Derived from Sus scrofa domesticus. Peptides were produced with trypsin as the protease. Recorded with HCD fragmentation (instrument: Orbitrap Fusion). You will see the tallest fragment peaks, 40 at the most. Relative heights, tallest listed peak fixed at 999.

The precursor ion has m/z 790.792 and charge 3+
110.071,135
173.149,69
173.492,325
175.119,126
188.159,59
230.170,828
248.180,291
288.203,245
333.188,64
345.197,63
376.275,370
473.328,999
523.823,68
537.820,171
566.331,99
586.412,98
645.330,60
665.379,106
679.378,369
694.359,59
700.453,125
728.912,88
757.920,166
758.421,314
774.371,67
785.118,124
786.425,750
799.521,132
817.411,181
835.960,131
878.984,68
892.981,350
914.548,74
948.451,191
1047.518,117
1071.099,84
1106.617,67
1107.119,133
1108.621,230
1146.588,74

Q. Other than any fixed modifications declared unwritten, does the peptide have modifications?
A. Yes. Modification entry: a TMT 6/10/11-plex tag on the N-terminus, a TMT 6/10/11-plex tag on K4 and a TMT 6/10/11-plex tag on K16.

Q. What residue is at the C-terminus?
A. It is lysine (K).

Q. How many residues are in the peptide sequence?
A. The peptide has 16 residues.

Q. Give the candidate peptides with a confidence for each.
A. [+229.1629]-PGFK[+229.1629]GEGPEVDVNLPK[+229.1629] (0.99)

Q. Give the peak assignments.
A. 376.28 (y(1)); 473.33 (y(2)); 586.41 (y(3)); 700.45 (y(4)); 799.52 (y(5)); 914.55 (y(6)); 537.82 (b(6)^2); 566.33 (b(7)^2); 679.38 (b(9)^2); 728.91 (b(10)^2); 786.43 (b(11)^2); 835.96 (b(12)^2); 892.98 (b(13)^2); 785.12 (prec-17^3); 230.17 (tag ion)

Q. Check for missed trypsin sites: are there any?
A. Uncut after K4; total 1.

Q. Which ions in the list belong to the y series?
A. y1, y2, y3, y4, y5 and y6.

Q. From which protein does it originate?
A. AHNAK nucleoprotein (AHNAK, A0ABB5UP96), residues 887 to 902 (other genes whose proteins hold it: 25).

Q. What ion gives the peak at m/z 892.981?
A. The annotation at m/z 892.981 is b(13)^2, which stands for the first 13 residues (PGFKGEGPEVDVN), charge 2+.